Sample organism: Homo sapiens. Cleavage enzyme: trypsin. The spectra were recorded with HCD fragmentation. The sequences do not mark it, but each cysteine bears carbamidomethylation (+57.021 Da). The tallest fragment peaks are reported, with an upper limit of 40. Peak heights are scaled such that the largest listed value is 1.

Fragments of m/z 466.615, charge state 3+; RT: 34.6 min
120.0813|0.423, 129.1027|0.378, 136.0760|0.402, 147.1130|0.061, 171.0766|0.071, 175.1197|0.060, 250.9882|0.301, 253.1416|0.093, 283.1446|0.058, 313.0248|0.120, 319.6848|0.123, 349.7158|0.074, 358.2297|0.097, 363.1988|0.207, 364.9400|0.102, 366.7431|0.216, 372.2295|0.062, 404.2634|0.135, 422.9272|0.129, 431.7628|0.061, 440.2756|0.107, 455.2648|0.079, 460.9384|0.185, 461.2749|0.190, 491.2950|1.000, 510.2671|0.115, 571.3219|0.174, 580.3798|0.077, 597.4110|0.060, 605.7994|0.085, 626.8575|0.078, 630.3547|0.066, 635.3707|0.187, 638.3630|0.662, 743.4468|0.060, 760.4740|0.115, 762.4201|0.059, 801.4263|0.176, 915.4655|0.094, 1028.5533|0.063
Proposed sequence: KKILNYFSTRK, 99%
Cleavages seen: 9 of 10
Protein match: Triacylglycerol hydrolase DDHD2 (DDHD2, O94830)
Position in protein: 435-445
Protein's organism: Homo sapiens
Order not shown by the fragments: T9-R10
Annotation: 147.1130 is y1; 404.2634 is y3; 491.2950 is y4; 638.3630 is y5; 319.6848 is y5²⁺; 801.4263 is y6; 915.4655 is y7; 1028.5533 is y8; 571.3219 is y9²⁺; 635.3707 is y10²⁺; 129.1027 is b2²⁺; 597.4110 is b5; 760.4740 is b6; 626.8575 is y10-NH3²⁺; 580.3798 is b5-NH3; 743.4468 is b6-NH3; 372.2295 is b6-NH3²⁺; 460.9384 is precursor-NH3³⁺; 120.0813 is Imm-F; 136.0760 is Imm-Y; 461.2749 is precursor-NH3³⁺+i